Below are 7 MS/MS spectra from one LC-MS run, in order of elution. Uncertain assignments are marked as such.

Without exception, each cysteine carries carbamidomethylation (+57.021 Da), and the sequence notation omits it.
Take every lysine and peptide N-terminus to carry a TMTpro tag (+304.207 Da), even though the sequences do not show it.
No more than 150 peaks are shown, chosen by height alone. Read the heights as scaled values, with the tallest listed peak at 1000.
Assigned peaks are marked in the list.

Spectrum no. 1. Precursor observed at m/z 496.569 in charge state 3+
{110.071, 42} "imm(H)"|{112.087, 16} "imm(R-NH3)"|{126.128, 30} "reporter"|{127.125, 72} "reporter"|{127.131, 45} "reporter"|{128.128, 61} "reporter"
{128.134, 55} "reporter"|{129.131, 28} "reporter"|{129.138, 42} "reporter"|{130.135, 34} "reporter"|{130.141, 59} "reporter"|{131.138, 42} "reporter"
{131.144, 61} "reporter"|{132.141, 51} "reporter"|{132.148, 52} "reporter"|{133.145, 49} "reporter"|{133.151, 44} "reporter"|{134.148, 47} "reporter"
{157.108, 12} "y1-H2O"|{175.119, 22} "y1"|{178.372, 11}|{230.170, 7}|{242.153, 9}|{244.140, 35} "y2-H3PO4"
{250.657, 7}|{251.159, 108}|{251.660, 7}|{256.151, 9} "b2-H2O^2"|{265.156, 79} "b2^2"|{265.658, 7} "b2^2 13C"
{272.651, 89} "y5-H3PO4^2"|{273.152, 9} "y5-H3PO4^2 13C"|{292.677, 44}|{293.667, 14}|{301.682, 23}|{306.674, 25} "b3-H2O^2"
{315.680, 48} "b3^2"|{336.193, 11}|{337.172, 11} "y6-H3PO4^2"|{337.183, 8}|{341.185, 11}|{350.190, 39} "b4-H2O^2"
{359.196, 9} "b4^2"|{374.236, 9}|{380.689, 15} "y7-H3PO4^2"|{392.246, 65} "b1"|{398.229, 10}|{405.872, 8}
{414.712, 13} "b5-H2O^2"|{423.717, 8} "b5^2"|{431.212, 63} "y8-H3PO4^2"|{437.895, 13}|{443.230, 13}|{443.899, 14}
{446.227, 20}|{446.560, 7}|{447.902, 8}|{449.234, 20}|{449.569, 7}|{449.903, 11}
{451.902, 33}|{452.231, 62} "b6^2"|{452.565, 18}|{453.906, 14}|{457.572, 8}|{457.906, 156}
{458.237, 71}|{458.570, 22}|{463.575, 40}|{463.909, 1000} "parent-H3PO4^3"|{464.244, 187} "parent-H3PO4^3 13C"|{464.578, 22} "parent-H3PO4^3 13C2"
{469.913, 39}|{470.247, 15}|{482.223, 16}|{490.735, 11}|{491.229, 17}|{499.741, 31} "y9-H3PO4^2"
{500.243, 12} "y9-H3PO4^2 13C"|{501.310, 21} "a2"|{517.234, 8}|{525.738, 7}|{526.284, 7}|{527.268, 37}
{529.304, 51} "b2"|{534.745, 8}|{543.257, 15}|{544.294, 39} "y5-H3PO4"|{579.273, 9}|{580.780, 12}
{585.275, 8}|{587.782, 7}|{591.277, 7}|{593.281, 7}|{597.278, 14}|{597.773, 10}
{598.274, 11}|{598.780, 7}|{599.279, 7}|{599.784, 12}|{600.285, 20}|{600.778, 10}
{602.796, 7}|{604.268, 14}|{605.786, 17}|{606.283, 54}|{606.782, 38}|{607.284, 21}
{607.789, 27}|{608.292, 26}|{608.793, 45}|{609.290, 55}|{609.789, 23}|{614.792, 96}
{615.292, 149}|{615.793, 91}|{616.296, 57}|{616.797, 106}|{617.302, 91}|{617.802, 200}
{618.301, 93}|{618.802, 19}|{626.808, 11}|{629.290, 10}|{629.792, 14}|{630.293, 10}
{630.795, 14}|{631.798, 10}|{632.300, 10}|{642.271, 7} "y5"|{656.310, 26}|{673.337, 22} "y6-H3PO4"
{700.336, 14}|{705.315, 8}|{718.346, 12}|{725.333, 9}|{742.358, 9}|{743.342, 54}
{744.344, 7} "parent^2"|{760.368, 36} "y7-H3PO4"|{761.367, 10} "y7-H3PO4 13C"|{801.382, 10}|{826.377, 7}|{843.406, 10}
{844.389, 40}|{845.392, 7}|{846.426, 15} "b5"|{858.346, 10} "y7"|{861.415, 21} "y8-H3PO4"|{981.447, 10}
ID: SHTSEGSRS[+79.9663]R
Confidence: likely, 80%
Lower-ranked matches: SHTSEGS[+79.9663]RSR, unlikely, 15%
The site of the modification is ambiguous.
From protein: Protein NDRG1 (Ndrg1, Q62433) | Precursor neutral mass: 1486.685 Da

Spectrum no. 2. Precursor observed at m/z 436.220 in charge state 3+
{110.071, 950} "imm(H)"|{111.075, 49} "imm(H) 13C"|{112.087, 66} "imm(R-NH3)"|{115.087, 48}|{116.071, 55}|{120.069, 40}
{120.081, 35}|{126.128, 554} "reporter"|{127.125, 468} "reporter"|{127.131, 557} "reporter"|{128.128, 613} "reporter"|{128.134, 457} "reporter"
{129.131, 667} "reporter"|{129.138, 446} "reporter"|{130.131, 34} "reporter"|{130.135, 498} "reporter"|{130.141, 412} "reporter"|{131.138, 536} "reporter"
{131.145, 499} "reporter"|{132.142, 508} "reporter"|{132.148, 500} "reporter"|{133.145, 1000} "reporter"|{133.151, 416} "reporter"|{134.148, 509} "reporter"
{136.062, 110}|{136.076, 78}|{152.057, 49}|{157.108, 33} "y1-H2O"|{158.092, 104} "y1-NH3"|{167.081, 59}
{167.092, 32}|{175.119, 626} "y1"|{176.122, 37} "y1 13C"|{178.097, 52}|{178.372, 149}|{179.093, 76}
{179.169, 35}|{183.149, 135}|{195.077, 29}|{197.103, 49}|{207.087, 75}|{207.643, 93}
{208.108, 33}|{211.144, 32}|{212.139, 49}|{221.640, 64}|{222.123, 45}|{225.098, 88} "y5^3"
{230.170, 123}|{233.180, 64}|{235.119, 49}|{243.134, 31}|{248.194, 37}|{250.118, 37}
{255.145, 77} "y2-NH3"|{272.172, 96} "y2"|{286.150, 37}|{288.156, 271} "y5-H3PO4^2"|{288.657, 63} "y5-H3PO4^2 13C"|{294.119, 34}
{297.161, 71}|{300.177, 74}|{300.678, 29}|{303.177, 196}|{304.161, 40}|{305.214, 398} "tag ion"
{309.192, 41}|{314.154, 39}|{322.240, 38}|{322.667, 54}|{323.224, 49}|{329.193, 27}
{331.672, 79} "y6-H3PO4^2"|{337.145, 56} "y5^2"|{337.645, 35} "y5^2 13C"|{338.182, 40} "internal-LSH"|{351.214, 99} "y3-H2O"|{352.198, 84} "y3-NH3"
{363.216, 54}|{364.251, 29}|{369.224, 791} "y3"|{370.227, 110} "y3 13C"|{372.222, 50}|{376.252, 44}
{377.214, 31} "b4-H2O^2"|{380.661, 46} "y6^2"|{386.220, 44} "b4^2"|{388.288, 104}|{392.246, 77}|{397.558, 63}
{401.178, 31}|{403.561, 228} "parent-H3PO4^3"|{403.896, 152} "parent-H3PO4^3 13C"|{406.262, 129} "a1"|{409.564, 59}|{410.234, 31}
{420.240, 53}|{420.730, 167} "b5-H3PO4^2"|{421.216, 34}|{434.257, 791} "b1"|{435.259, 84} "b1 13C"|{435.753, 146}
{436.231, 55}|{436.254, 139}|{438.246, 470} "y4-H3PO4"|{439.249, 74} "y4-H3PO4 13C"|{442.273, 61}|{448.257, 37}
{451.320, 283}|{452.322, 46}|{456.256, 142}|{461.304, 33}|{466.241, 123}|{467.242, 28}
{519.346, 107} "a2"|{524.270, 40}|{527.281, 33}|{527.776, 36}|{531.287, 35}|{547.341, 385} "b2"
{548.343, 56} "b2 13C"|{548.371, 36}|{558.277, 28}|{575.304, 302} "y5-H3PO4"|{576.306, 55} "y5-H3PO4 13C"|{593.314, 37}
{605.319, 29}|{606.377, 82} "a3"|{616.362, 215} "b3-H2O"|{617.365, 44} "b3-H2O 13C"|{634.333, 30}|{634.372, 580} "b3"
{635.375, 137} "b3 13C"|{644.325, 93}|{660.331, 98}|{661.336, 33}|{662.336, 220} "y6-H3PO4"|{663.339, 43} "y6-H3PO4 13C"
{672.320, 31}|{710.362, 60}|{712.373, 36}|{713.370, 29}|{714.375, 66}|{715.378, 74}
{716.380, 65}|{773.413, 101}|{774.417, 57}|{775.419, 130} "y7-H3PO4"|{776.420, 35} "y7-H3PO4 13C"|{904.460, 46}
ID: ELSHS[+79.9663]PPR
Confidence: confident, 99%
Formula: C47[13C]7H89N14[15N]2O19P | Intensity explained: 77% | From protein: Serine/arginine repetitive matrix protein 2 (Srrm2, Q8BTI8) | Precursor neutral mass: 1305.638 Da

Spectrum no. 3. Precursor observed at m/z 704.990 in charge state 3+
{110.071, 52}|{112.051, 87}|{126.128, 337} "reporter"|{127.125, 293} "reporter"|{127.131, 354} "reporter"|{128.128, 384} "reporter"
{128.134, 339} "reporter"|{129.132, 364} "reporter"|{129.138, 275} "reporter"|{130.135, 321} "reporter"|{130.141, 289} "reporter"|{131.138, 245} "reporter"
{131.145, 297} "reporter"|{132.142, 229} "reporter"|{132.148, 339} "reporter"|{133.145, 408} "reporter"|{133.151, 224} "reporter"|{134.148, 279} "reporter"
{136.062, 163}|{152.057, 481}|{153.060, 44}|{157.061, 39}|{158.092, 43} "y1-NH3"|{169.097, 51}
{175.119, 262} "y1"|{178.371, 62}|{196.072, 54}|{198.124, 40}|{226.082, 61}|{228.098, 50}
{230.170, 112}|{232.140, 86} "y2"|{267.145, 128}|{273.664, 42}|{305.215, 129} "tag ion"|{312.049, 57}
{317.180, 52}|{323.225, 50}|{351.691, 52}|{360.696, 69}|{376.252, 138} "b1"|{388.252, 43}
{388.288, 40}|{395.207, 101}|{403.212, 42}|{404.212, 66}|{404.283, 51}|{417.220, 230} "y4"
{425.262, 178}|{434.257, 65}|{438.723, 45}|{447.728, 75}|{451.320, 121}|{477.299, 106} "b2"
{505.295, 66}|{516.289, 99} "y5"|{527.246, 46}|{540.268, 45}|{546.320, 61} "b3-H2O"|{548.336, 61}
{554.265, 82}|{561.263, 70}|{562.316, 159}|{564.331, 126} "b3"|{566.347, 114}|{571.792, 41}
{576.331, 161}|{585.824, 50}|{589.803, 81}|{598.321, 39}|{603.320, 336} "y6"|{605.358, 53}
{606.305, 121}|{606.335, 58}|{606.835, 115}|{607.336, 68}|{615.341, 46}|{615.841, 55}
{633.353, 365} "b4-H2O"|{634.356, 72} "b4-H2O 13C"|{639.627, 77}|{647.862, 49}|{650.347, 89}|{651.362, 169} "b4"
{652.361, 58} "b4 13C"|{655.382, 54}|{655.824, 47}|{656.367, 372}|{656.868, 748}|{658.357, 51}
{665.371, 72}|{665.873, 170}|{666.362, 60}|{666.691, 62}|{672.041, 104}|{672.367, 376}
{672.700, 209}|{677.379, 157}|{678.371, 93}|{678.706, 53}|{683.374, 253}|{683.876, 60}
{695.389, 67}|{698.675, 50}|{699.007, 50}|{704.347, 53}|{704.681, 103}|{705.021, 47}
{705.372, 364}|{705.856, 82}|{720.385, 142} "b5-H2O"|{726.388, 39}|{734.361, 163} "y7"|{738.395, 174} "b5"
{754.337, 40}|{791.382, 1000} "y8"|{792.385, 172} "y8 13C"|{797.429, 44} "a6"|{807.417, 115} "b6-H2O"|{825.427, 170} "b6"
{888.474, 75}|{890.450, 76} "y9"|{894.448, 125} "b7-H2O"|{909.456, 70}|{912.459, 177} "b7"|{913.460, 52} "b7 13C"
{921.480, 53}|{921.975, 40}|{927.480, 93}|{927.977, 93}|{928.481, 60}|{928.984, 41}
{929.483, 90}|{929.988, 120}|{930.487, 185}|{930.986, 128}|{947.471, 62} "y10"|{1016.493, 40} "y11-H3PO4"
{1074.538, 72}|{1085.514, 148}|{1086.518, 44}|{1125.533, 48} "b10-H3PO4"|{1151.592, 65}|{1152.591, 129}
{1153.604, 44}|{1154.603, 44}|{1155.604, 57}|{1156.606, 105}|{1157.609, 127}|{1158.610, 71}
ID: ATSSSSSSS[+79.9663]GVGMSVGQGR
Confidence: possible, 60%
Lower-ranked matches: ATSSSSSS[+79.9663]SGVGMSVGQGR, unlikely, 20%; ATSSSSS[+79.9663]SSGVGMSVGQGR, unlikely, 10%
The site of the modification is ambiguous.
From protein: Lamin-B2 (Lmnb2, P21619) | Precursor neutral mass: 2111.948 Da

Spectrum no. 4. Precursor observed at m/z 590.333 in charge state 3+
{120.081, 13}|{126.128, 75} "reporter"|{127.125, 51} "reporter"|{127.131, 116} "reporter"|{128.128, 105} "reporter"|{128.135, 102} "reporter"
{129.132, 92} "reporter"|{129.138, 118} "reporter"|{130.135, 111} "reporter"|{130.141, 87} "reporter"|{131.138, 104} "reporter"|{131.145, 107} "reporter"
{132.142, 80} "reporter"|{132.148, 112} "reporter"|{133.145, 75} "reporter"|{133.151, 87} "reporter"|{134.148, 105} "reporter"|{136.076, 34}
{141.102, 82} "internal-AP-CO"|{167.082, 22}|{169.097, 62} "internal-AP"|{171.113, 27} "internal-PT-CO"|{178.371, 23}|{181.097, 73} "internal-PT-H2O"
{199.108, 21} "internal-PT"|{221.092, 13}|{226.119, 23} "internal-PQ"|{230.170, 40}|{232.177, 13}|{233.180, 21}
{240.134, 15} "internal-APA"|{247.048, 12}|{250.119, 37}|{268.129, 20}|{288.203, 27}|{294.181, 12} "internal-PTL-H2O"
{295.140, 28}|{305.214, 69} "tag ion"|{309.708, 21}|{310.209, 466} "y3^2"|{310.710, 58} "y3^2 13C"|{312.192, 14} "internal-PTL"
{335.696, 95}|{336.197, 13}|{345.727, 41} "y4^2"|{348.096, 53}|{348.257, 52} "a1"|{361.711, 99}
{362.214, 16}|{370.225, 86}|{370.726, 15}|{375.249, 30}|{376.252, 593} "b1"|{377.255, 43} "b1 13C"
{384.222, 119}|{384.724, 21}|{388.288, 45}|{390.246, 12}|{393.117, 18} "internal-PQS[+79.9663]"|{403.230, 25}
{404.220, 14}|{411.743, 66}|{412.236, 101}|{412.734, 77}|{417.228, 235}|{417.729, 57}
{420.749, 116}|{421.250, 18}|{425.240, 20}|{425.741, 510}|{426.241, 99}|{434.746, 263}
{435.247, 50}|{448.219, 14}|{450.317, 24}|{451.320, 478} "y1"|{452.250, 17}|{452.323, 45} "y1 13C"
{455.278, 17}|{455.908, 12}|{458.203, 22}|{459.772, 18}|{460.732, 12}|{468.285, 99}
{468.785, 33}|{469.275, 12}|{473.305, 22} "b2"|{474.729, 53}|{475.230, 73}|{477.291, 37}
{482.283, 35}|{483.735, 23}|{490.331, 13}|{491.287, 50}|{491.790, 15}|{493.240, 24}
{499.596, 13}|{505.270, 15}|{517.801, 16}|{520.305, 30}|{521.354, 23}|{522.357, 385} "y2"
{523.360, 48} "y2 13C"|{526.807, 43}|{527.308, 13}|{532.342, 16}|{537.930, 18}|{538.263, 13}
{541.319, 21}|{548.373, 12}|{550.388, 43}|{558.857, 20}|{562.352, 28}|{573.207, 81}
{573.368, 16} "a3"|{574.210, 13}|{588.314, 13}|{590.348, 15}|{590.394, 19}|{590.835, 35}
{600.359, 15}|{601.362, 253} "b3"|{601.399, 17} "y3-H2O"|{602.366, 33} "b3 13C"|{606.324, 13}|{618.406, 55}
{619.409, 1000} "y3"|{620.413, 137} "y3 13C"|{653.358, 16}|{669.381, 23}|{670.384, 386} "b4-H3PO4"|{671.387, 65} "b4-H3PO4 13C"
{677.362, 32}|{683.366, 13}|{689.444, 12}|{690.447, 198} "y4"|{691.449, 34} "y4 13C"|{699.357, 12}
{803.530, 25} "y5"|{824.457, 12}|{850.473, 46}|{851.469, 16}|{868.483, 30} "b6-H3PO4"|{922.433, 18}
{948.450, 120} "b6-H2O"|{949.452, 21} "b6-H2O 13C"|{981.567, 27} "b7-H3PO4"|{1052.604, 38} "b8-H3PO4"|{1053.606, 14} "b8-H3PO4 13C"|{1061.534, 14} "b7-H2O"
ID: APQS[+79.9663]PTLAPAK
Confidence: confident, 99%
Formula: C64[13C]14H132N15[15N]4O24P | Intensity explained: 62% | From protein: Coxsackievirus and adenovirus receptor homolog (Cxadr, P97792) | Precursor neutral mass: 1767.977 Da

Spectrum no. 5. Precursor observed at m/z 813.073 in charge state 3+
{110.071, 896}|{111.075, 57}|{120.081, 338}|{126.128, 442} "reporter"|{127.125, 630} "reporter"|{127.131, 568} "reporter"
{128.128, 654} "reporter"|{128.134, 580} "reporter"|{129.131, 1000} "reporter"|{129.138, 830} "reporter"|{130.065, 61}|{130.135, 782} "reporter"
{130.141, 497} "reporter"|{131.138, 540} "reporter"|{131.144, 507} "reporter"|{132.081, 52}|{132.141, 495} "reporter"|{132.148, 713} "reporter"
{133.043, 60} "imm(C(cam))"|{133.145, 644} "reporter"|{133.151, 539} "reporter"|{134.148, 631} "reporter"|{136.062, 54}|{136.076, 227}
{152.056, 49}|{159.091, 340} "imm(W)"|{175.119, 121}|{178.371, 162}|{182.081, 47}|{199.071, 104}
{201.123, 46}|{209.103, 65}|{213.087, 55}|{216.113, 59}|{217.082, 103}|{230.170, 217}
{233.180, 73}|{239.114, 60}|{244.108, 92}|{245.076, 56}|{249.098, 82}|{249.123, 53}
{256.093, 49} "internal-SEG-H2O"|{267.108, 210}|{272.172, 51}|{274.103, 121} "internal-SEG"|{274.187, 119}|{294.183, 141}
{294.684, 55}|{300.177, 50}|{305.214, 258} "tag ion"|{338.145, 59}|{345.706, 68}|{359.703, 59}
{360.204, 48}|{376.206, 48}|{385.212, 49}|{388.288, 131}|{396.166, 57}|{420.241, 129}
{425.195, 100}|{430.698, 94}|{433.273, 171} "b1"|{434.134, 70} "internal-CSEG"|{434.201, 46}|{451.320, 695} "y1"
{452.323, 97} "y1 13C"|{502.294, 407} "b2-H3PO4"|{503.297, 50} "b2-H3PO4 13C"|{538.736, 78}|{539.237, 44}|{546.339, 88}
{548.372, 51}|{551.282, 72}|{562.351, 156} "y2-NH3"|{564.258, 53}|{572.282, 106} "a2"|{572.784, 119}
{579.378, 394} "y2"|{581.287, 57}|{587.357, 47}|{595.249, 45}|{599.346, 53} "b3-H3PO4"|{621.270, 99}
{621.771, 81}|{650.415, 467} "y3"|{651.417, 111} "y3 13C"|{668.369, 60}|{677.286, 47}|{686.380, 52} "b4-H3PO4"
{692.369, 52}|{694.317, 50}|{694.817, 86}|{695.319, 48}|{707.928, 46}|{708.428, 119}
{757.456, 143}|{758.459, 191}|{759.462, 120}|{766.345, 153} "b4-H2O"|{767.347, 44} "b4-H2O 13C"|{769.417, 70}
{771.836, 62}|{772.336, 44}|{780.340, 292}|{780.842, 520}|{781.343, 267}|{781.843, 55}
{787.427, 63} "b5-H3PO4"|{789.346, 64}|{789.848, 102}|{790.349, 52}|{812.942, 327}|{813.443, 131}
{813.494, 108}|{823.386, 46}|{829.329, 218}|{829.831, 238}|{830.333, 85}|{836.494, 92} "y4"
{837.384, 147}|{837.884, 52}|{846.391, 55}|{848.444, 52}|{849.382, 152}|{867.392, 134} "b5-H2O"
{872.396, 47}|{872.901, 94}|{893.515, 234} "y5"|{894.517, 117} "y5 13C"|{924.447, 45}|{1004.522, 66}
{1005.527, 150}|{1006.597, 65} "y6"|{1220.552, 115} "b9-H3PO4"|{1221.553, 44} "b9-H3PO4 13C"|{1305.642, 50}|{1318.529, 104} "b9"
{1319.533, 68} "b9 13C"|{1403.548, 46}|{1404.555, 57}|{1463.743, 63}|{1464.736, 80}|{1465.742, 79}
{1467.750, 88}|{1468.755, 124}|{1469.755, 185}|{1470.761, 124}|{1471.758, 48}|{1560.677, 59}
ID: QS[+79.9663]PSTCSEGLLGWAQK
Confidence: confident, 99%
Formula: C90[13C]14H168N23[15N]4O35PS | Intensity explained: 58% | From protein: 182 kDa tankyrase-1-binding protein (Tnks1bp1, P58871) | Precursor neutral mass: 2436.197 Da

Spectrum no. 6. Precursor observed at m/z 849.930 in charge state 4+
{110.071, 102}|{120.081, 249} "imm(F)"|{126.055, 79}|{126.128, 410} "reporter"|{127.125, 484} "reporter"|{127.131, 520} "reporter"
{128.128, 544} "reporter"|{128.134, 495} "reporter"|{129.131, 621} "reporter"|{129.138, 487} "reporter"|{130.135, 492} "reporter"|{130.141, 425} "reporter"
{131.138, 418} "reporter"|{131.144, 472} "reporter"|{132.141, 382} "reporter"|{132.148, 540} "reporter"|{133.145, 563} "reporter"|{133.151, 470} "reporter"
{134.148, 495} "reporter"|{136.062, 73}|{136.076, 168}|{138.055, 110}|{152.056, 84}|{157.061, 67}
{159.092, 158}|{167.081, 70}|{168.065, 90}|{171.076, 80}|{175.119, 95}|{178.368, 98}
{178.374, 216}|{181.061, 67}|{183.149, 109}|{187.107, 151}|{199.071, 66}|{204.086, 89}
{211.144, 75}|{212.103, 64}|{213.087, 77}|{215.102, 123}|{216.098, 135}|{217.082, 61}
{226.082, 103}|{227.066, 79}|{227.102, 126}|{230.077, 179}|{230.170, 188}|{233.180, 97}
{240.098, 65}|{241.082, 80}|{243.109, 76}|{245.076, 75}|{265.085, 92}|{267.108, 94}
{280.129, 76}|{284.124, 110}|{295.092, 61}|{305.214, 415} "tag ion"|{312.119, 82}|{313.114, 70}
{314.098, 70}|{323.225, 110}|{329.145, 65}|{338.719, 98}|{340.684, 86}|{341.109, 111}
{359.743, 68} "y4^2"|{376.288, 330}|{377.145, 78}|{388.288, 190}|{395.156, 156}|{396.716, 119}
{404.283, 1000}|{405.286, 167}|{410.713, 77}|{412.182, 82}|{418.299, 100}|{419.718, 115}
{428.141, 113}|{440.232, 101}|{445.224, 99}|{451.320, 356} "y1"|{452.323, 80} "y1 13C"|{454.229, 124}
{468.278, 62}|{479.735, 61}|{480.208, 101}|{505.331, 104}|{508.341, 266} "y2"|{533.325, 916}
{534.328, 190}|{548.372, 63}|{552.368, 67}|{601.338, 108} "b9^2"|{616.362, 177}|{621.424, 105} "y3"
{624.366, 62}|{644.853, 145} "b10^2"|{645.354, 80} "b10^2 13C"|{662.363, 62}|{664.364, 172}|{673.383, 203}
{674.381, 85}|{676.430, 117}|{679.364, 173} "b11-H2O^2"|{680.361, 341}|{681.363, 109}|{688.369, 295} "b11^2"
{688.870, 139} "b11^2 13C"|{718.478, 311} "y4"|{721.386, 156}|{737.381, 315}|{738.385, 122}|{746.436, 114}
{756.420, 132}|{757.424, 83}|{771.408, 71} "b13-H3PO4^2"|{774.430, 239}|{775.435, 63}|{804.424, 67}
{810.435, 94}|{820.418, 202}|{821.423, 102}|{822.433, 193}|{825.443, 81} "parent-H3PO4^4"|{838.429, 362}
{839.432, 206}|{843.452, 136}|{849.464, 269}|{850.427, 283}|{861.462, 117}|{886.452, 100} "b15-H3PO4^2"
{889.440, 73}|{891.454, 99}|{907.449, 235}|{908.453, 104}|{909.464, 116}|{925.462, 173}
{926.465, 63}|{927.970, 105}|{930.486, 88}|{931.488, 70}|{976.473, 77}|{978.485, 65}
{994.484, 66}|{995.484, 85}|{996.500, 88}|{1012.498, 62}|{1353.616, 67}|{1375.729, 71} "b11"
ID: RPAVPSSMASSPS[+79.9663]TETFADVEFPLGK
Confidence: possible, 55%
Lower-ranked matches: RPAVPSSMASS[+79.9663]PSTETFADVEFPLGK, unlikely, 30%
The site of the modification is ambiguous.
From protein: Protein FAM83F (Fam83f, Q3UKU4) | Precursor neutral mass: 3395.691 Da

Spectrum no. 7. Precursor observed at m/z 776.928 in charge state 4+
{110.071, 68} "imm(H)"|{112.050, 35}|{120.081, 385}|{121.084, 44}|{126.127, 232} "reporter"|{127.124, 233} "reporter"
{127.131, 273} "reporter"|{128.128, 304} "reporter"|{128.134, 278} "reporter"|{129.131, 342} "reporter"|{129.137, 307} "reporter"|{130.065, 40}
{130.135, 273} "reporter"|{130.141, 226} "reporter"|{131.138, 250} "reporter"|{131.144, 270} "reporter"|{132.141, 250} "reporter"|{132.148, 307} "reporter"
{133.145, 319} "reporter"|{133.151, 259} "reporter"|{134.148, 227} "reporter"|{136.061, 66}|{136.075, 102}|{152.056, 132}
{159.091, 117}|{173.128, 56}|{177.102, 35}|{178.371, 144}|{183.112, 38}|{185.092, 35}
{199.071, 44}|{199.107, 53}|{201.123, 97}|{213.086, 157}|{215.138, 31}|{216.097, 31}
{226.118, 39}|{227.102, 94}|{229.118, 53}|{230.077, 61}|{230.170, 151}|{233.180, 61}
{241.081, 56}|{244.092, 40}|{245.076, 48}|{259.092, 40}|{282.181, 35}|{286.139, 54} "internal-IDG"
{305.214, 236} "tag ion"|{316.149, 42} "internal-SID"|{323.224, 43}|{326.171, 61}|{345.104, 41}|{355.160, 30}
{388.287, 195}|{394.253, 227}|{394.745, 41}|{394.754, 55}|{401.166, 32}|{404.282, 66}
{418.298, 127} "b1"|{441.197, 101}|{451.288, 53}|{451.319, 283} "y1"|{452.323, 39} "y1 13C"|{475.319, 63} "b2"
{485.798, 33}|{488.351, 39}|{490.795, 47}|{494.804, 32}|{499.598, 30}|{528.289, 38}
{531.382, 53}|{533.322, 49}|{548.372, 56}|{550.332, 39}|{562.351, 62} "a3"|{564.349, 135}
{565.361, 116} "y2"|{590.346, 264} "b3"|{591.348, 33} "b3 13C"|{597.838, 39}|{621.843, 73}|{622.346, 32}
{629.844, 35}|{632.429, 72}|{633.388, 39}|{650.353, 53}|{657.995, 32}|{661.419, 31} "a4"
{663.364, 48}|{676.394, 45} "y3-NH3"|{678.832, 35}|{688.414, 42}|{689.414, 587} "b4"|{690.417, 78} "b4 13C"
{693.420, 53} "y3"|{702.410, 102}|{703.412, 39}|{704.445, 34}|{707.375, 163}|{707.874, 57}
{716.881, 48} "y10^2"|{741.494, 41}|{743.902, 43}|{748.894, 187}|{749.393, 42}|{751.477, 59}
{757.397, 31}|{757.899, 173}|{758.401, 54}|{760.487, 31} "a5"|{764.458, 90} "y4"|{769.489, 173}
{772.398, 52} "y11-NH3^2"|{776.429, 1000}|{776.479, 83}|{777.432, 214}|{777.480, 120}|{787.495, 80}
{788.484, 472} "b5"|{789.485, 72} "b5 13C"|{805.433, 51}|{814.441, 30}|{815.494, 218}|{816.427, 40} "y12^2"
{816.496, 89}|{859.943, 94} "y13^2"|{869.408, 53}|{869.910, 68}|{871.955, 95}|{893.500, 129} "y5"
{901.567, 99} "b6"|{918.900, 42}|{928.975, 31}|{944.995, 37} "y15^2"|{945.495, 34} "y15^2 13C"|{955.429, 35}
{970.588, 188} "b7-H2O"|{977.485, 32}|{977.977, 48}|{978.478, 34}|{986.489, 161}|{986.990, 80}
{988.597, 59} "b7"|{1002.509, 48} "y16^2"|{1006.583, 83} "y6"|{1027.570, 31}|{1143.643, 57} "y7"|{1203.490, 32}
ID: IGDVVLSIDGISAQGMTHLEAQNK
Confidence: confident, 99%
Formula: C122[13C]14H228N32[15N]4O43S | Intensity explained: 50% | From protein: PDZ and LIM domain protein 5 (Pdlim5, Q8CI51) | Precursor neutral mass: 3103.683 Da

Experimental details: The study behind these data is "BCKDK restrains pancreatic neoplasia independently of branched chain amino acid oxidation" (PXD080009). Species sampled: Mus musculus. The enzyme used for digestion was trypsin. Recorded with HCD fragmentation (instrument: Orbitrap Fusion Lumos).